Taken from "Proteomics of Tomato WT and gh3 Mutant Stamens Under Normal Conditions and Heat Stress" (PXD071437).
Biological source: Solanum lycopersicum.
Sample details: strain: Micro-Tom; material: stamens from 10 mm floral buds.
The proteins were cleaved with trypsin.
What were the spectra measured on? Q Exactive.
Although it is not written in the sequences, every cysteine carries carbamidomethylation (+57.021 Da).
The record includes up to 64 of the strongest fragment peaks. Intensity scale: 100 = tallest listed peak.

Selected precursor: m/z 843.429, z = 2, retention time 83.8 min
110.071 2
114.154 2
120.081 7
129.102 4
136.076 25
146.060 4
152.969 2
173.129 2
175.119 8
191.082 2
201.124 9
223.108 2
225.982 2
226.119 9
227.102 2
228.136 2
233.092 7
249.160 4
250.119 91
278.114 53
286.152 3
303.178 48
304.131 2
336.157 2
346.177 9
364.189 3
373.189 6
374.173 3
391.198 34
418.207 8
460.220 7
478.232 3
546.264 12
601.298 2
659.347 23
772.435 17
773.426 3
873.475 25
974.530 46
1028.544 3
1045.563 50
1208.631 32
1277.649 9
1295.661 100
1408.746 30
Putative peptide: NYISYATTLLQDQR, confident
Modifications: none | Explained intensity: 92% | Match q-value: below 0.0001 | Organism: Solanum lycopersicum | Measured neutral mass: 1684.843 Da | Order not fixed by the main ion series: N1-Y2
Peak identities: Imm-Y at 136.076 | internal IS-CO at 173.129 | y1 at 175.119 | internal IS at 201.124 | a2 at 250.119 | b2 at 278.114 | y2-NH3 at 286.152 | y2 at 303.178 | internal YAT at 336.157 | internal YIS-H2O at 346.177 | internal YIS at 364.189 | b3-H2O at 373.189 | b3-NH3 at 374.173 | b3 at 391.198 | y3 at 418.207 | b4-H2O at 460.220 | b4 at 478.232 | y4 at 546.264 | y5 at 659.347 | y6 at 772.435 | y7 at 873.475 | y8 at 974.530 | y9-NH3 at 1028.544 | y9 at 1045.563 | y10 at 1208.631 | y11-H2O at 1277.649 | y11 at 1295.661 | y12 at 1408.746